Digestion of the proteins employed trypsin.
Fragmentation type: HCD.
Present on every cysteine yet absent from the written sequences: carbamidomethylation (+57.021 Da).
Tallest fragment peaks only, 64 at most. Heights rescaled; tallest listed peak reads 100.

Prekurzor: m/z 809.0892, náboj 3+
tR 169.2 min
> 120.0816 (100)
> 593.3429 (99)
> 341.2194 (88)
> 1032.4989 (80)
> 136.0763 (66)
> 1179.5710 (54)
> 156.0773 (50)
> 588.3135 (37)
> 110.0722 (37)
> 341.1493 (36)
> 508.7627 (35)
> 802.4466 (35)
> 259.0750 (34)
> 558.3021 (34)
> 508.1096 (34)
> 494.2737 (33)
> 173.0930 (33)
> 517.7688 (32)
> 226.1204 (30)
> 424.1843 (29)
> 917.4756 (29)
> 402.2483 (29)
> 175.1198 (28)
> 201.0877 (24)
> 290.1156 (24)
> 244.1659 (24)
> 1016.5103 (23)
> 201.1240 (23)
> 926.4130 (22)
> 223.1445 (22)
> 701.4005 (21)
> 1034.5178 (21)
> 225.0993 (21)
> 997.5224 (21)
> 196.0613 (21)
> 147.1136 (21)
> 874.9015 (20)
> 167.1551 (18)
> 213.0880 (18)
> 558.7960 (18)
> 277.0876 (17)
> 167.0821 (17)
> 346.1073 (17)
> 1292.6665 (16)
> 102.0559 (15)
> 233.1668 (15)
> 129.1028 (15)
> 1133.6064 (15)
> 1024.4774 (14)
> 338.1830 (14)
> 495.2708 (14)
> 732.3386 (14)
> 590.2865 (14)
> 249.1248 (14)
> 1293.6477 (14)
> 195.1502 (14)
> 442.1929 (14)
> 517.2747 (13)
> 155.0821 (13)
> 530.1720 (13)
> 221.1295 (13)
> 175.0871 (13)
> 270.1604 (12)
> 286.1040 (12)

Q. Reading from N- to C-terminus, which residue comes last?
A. R, arginine.

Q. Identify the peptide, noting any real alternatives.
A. SHIGVVPQDTVLFN(deam)DTIADNIR (confidence 0.99)

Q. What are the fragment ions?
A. 175.1198 y_1 +R; 402.2483 y_3 +NI; 517.2747 y_4 +D; 588.3135 y_5 +A; 701.4005 y_6 +I; 802.4466 y_7 +T; 917.4756 y_8 +D; 1032.4989 y_9 +N(deam); 1179.5710 y_10 +F; 590.2865 y_10++; 1292.6665 y_11 +L; 225.0993 b_2 +SH; 338.1830 b_3 +I; 494.2737 b_5 +GV; 593.3429 b_6 +V; 517.7688 b_10++; 1133.6064 b_11 +V; 1016.5103 b_10-H2O; 508.7627 b_10-H2O++; 558.3021 b_11-H2O++; 558.7960 b_11-NH3++; 201.1240 TV internal; 226.1204 PQ internal; 341.1493 PQD internal; 442.1929 PQDT internal; 110.0722 H immonium; 120.0816 F immonium

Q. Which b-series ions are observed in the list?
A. b2, b3, b5, b6, b10 and b11.

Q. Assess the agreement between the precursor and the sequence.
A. Taking 809.0834 as the calculated m/z, the error equals +7.1 ppm.

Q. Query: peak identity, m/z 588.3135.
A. Peak m/z 588.3135 -> y_5: the last 5 residues (ADNIR), charge 1+.